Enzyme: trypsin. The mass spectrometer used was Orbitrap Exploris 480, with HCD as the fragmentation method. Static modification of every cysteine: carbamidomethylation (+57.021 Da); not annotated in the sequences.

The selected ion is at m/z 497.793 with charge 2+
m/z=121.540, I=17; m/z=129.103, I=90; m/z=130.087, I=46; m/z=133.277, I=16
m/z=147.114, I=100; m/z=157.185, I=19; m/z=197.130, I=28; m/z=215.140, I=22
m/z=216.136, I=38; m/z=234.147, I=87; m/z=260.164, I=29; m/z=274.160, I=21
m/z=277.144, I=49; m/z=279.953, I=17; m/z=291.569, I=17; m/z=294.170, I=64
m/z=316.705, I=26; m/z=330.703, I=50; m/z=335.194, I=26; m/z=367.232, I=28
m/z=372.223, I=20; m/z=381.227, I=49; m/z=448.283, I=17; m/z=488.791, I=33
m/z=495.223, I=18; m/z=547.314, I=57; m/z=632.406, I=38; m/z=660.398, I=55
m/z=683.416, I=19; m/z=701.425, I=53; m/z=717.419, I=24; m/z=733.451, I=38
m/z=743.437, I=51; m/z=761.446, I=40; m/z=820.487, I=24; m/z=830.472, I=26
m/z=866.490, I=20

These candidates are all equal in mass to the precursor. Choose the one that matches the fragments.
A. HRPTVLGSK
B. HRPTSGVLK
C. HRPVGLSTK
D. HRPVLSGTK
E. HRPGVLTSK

HRPGVLTSK, choice E. Totals of matched b and y ions: 6 for A, 3 for B, 9 for C, 3 for D and 12 for E.

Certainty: confident, 99%
Assignments:
129.103,y1-H2O
130.087,y1-NH3
147.114,y1
197.130,LT-H2O internal
215.140,LT internal
216.136,y2-H2O
234.147,y2
274.160,b5++
277.144,b2-NH3
294.170,b2
330.703,b6++
335.194,y3
372.223,b7-H2O++
381.227,b7++
448.283,y4
488.791,p-H2O++
547.314,b5
632.406,a6
660.398,b6
683.416,y7-H2O
701.425,y7
733.451,a7
743.437,b7-H2O
761.446,b7
830.472,b8-H2O